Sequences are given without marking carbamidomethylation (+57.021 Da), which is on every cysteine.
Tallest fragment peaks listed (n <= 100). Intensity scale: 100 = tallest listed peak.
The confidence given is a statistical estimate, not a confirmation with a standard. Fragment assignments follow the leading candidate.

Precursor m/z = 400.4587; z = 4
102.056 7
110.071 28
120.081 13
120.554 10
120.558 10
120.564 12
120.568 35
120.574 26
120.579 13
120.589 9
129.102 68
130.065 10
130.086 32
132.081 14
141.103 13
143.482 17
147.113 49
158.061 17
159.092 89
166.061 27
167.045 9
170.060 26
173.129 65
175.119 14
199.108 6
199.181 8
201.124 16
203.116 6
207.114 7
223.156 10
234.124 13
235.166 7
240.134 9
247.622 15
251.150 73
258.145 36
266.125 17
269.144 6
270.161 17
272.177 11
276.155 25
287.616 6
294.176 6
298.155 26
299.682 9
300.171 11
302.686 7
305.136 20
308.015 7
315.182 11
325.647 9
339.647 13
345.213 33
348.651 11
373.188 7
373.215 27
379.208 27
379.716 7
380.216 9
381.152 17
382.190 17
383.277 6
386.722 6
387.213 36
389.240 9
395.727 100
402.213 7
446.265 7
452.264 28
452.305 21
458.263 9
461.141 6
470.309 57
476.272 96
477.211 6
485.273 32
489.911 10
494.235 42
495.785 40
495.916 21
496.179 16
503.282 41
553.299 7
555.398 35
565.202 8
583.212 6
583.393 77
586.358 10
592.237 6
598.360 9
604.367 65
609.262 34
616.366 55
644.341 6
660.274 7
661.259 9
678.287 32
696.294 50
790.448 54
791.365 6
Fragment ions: {"imm(E)": 102.056, "imm(H)": 110.071, "y1-H2O": 129.102, "y1-NH3": 130.086, "y1": 147.113, "imm(W)": 159.092, "internal-SL-CO": 173.129, "internal-SL": 201.124, "a2": 223.156, "b4 2+": 247.622, "b2": 251.150, "y2-H2O": 258.145, "internal-HQ": 266.125, "internal-LW-CO": 272.177, "y2": 276.155, "y5-NH3 2+": 294.176, "internal-LW": 300.171, "y5 2+": 302.686, "b5 2+": 305.136, "internal-WK": 315.182, "b6-H2O 2+": 339.647, "b6 2+": 348.651, "b3": 379.208, "internal-HQD": 381.152, "y6-H2O 2+": 386.722, "y6-NH3 2+": 387.213, "y3": 389.240, "y6 2+": 395.727, "internal-WKS": 402.213, "y7 2+": 452.264, "y4-H2O": 458.263, "y4": 476.272, "b4-NH3": 477.211, "b4": 494.235, "y8 2+": 495.785, "y12 3+": 495.916, "internal-HQDD": 496.179, "y9 2+": 553.299, "y5-H2O": 586.358, "b5-NH3": 592.237, "y5": 604.367, "b5": 609.262, "b6-H2O": 678.287, "b6": 696.294, "y6": 790.448, "b7-H2O": 791.365}
Matches:
* IHQDDSLWKSIEK 99%
Chemical formula: C71H111N19O23 | Calculated mass: 1597.8100 Da | Intensity explained: 60% | Cleavages seen: 12 of 12 | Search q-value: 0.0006 | Source protein: Condensin complex subunit 1 (dpy-28, Q9U2M1)

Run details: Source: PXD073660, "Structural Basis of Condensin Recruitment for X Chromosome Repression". Taxon: Caenorhabditis elegans. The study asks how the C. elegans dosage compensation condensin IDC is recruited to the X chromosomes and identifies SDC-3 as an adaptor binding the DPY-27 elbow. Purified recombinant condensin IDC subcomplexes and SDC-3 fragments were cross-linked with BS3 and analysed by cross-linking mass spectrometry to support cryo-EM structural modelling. Sample conditions: treatment: BS3 cross-linking; dose: 0.5 mM BS3; extract: in-gel trypsin digest of cross-linked bands. Digested with trypsin. The instrument used was Orbitrap Ascend.